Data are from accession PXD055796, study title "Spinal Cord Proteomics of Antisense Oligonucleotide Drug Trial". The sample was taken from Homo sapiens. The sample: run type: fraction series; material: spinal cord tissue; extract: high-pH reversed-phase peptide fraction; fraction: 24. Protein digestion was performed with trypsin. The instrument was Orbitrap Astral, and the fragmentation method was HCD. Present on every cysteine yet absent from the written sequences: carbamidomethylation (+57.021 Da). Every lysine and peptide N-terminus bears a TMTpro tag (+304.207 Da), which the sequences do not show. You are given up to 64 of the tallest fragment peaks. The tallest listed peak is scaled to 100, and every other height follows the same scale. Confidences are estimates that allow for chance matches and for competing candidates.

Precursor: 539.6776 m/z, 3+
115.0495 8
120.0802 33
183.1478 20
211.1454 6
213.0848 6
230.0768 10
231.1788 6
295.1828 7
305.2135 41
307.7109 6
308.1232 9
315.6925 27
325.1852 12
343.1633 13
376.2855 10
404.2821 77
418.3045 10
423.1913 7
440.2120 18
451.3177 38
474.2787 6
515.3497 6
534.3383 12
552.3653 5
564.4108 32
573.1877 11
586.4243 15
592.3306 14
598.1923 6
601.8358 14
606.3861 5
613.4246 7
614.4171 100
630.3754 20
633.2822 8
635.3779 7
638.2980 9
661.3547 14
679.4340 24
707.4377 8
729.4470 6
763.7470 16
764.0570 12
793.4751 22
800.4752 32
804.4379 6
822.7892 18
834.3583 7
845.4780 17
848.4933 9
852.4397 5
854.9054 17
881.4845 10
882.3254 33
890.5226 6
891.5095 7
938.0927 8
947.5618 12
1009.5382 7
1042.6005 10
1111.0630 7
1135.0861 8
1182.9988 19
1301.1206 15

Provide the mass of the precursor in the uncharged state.
It comes to 1616.011 Da, via (m/z − 1.00728) × 3.

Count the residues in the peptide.
Residues: 9.

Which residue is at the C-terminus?
Lysine, i.e. K.

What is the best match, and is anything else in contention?
VPLPINDLK (very strong, 99%)

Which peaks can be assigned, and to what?
- 451.32: y1
- 564.41: y2
- 679.43: y3
- 793.48: y4
- 404.28: b1
- 614.42: b3
- 376.29: a1
- 586.42: a3
- 325.19: int. PIN
- 343.16: int. IND
- 440.21: int. PIND
- 305.21: cleaved tag

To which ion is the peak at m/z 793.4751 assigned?
The ion at m/z 793.4751 is y4, corresponding to the last 4 residues (NDLK), charge 1+.

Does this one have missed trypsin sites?
None were missed.

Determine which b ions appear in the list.
b1 and b3.